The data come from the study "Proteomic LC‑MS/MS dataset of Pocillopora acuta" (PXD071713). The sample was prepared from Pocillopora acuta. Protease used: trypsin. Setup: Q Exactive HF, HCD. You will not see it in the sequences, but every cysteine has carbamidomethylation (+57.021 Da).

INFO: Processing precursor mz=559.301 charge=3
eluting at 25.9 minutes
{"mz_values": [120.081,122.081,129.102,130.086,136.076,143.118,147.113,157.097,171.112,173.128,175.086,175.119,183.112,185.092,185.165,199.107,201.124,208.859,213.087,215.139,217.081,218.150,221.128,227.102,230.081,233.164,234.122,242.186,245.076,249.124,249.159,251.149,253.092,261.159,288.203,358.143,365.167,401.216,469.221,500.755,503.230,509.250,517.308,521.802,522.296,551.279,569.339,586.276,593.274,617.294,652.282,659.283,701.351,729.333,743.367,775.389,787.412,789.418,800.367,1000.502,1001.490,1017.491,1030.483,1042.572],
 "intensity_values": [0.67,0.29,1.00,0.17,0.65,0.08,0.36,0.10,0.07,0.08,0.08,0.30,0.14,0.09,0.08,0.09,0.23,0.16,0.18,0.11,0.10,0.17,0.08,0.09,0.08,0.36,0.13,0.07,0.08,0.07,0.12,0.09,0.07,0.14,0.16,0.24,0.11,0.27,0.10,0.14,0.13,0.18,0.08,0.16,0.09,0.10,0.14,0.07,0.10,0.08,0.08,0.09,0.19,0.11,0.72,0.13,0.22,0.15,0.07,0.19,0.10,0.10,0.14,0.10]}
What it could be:
1. VGLTFKNEPNCVVAK	good, 90%
Chemical formula: C74H122N20O22S; Share of listed intensity explained: 27%; Bonds covered: 4 of 14; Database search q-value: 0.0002; Precursor neutral mass: 1674.881 Da; Order taken from the database: V1-G2, L3-E8, P9-V13
Peak assignments: {"129.10": "a2", "120.08": "immonium F", "147.11": "y1", "201.12": "y2-NH3", "787.41": "y7", "130.09": "y1-NH3", "218.15": "y2", "157.10": "b2", "242.19": "a3"}